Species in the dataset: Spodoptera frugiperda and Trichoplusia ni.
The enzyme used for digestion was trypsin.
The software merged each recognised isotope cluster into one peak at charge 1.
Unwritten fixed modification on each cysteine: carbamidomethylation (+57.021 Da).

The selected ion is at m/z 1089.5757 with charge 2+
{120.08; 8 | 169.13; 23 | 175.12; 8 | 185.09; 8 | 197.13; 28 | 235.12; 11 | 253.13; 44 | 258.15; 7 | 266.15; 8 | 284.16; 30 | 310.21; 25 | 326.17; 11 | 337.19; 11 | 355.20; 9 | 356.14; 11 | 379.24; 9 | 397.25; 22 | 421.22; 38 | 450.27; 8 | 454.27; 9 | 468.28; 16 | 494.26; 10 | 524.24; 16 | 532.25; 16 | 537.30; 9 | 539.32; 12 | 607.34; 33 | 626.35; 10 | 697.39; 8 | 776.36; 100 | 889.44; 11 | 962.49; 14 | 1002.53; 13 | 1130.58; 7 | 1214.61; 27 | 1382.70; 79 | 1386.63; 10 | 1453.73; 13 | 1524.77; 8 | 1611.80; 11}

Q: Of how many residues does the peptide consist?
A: The peptide is 22 residues long.

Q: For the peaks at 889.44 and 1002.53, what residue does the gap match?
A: A difference of 113.09 is observed; it matches leucine or isoleucine (L/I), residue mass 113.08.

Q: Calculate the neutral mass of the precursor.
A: It is 2177.137 Da, since (m/z − 1.00728) × 2 gives that value.

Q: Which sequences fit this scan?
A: AVSPVLSAAPAPDLLPEEPAPH
How sure: confident

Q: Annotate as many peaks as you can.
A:
* 776.36 = y7
* 1382.70 = y13
* 253.13 = y2
* 421.22 = y4
* 607.34 = int. PAPDLL
* 284.16 = int. VSP
* 197.13 = int. PV
* 1214.61 = y11
* 310.21 = int. PVL
* 169.13 = int. PV-CO
* 397.25 = int. SPVL
* 524.24 = int. PEEPA
* 532.25 = y5-H2O
* 468.28 = int. PVLSA
* 1453.73 = y14
* 1002.53 = y9
* 539.32 = int. PVLSAA
* 889.44 = y8
* 326.17 = int. PDL
* 235.12 = y2-H2O
* 356.14 = int. PEE
* 1611.80 = y16
* 337.19 = b4-H2O
* 494.26 = int. PAPDL
* 355.20 = b4
* 454.27 = b5
* 185.09 = int. SP
* 266.15 = int. PAP
* 1524.77 = y15
* 258.15 = b3

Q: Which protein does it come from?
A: Mediator of DNA damage checkpoint protein 1 (LOC118266838, A0A9R0E560, Spodoptera frugiperda), residues 1364 to 1385.

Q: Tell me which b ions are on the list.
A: b3, b4 and b5.

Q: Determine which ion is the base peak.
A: The peak at m/z 776.36 is assigned to y7, which represents the last 7 residues (PEEPAPH), charge 1+.

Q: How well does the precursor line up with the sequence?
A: Against the calculated m/z of 1089.5757, the error is 0.0 ppm.